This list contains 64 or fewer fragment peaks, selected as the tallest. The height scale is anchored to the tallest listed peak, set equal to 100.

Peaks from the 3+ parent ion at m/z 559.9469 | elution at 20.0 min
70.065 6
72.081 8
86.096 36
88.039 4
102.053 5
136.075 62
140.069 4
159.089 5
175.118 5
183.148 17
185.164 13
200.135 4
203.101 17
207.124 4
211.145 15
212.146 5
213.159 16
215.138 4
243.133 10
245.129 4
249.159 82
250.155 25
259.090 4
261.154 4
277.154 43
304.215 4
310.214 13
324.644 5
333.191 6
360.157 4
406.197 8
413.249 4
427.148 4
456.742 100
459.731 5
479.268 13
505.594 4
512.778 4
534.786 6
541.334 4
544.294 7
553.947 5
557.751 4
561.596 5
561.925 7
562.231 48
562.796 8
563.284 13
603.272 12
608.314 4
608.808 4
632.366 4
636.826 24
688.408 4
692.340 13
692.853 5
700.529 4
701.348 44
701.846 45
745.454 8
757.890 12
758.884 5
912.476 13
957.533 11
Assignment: YLEGEEPDIDTLKR
Confidence in the match: high
Mods: none; Share of listed intensity explained: 52%; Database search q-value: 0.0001; Neutral mass: 1676.819 Da
Peak identities:
70.065 6 immonium P
72.081 8 ?
86.096 36 immonium L/I
88.039 4 immonium D
102.053 5 immonium E
136.075 62 immonium Y
140.069 4 ?
159.089 5 ?
175.118 5 y_1
183.148 17 ?
185.164 13 ?
200.135 4 y_3-NH3²⁺
203.101 17 ?
207.124 4 ?
211.145 15 ?
212.146 5 ?
213.159 16 ?
215.138 4 int(TL)
243.133 10 int(LE)
245.129 4 ?
249.159 82 a_2
250.155 25 ?
259.090 4 int(EE)
261.154 4 ?
277.154 43 b_2
304.215 4 ?
310.214 13 ?
324.644 5 ?
333.191 6 ?
360.157 4 ?
406.197 8 b_3
413.249 4 ?
427.148 4 ?
456.742 100 ?
459.731 5 ?
479.268 13 y_8²⁺
505.594 4 y_13³⁺
512.778 4 ?
534.786 6 y_9-H2O²⁺
541.334 4 ?
544.294 7 ?
553.947 5 parent-H2O³⁺
557.751 4 ?
561.596 5 ?
561.925 7 ?
562.231 48 ?
562.796 8 ?
563.284 13 ?
603.272 12 ?
608.314 4 y_10²⁺
608.808 4 ?
632.366 4 y_5
636.826 24 y_11²⁺
688.408 4 ?
692.340 13 y_12-H2O²⁺
692.853 5 ?
700.529 4 ?
701.348 44 y_12²⁺
701.846 45 y_12²⁺ 13C
745.454 8 y_6
757.890 12 y_13²⁺
758.884 5 ?
912.476 13 ?
957.533 11 y_8

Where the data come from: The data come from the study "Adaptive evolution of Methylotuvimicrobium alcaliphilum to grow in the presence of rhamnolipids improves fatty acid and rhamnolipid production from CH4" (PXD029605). The sample analysed here came from Methylotuvimicrobium alcaliphilum 20Z. Recorded for this sample: material: cells; medium: Pi medium with methane. Proteins were digested with trypsin. Note that the instrument was 6550 iFunnel Q-TOF LC/MS.